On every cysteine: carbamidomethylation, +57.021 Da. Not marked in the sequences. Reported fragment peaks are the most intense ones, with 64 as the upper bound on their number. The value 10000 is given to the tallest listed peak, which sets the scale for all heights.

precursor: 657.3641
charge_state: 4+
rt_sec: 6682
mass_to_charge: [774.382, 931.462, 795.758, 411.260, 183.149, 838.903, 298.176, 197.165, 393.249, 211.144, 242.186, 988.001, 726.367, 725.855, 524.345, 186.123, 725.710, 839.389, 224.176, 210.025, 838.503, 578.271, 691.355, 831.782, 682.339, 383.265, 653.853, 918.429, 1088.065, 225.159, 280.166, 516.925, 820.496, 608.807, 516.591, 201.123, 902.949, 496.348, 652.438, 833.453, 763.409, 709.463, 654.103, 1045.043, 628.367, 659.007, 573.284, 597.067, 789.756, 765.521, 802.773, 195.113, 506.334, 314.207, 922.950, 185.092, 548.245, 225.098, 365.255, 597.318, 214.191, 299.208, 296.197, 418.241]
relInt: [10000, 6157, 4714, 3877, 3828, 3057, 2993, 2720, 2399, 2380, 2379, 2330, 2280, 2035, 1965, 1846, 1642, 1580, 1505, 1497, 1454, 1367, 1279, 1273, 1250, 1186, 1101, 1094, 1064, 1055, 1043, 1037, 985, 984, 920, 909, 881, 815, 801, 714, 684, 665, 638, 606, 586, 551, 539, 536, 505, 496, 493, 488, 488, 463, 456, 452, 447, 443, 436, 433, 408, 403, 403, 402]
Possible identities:
#1 KLPLSLIGKEPSFAARPCLNCVR	confident
Modified residues: only the fixed ones | Elemental formula: C116H196N34O31S2 | Calculated mass: 2625.4247 Da | Error: +1.0 ppm | Backbone bonds with an ion: 14 of 22 | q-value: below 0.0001 | Measured neutral mass: 2625.427 Da | Order not shown by the fragments: S5-L6, A15-R16, P17-R23
Marked peaks:
183.149 → internal LP-28
185.092 → internal PS
186.123 → internal GK
201.123 → internal LS
211.144 → internal LP
214.191 → a2
224.176 → b2-18
225.159 → b2-17
242.186 → b2
280.166 → internal PLS-18
296.197 → internal LSL-18
298.176 → internal PLS
299.208 → internal IGK
314.207 → internal LSL
383.265 → b7^2
411.260 → internal LPLS
516.591 → y13^3
516.925 → y13^3 iso1
524.345 → internal PLSLI
573.284 → y9^2
597.067 → y21^4
597.318 → y21^4 iso1
608.807 → y10^2
652.438 → b6
659.007 → y17^3
682.339 → y11^2
725.710 → y19^3
725.855 → y12^2
763.409 → y20^3
765.521 → b7
774.382 → y13^2
795.758 → y21^3
833.453 → y22^3
838.903 → y14^2
902.949 → y15^2
918.429 → y7
922.950 → y16-17^2
931.462 → y16^2
988.001 → y17^2
1088.065 → y19^2

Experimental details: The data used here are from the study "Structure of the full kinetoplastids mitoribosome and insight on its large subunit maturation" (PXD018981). Species listed for the study: Leishmania tarentolae and Trypanosoma cruzi cruzi. Cryo-EM study of mitoribosomes purified from the kinetoplastid parasites Leishmania tarentolae and Trypanosoma cruzi. Proteomics of the purified mitoribosome samples identifies their protein composition. The two species are analysed separately, without a treatment comparison. Digestion was done with trypsin. Acquisition instrument: Q Exactive.